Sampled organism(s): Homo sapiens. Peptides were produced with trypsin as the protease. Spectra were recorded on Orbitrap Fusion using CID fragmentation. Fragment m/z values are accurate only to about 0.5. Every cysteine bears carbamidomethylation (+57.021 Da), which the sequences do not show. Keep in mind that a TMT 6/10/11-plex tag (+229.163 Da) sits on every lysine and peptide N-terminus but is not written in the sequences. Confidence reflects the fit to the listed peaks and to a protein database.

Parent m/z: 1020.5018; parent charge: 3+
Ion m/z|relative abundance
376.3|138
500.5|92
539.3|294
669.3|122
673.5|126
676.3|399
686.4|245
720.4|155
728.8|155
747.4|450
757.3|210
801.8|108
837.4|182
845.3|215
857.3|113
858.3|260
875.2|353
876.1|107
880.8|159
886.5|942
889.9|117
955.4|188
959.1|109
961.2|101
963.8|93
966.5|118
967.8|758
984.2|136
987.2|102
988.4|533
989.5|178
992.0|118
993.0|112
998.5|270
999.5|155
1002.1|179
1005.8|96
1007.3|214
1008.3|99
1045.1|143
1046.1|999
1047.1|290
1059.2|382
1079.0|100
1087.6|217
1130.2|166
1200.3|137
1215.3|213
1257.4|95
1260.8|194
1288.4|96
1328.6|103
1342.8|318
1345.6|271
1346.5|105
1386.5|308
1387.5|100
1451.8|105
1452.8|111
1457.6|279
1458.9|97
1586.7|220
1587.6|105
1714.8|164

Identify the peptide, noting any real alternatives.
AAQGEAECPGGEAEQGGTAAIQAHYK - 99%

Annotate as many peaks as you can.
376.3 y1
539.3 y2
669.3 b5-17
673.5 y11(2+)
676.3 y3
686.4 b5
720.4 b13-18(2+)
747.4 y4
757.3 b6
801.8 y13(2+)
837.4 y14(2+)
875.2 y5
876.1 y5 M+1
886.5 b7 or b16(2+)
959.1 y17(2+)
988.4 y6
989.5 y6 M+1
992.0 b19-18(2+)
1007.3 y18(2+)
1087.6 y19(2+)
1200.3 b10
1257.4 b11
1288.4 y10
1328.6 y11-17
1342.8 b25(2+)
1345.6 y11
1346.5 y11 M+1
1386.5 b12
1387.5 b12 M+1
1457.6 b13
1586.7 b14
1587.6 b14 M+1
1714.8 b15

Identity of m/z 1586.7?
m/z 1586.7, ion b14, the first 14 residues (AAQGEAECPGGEAE), charge 1+.

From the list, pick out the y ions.
y1, y2, y3, y4, y5, y6, y10, y11, y13, y14, y17, y18 and y19.

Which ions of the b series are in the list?
b5, b6, b10, b11, b12, b13, b14, b15 and b25.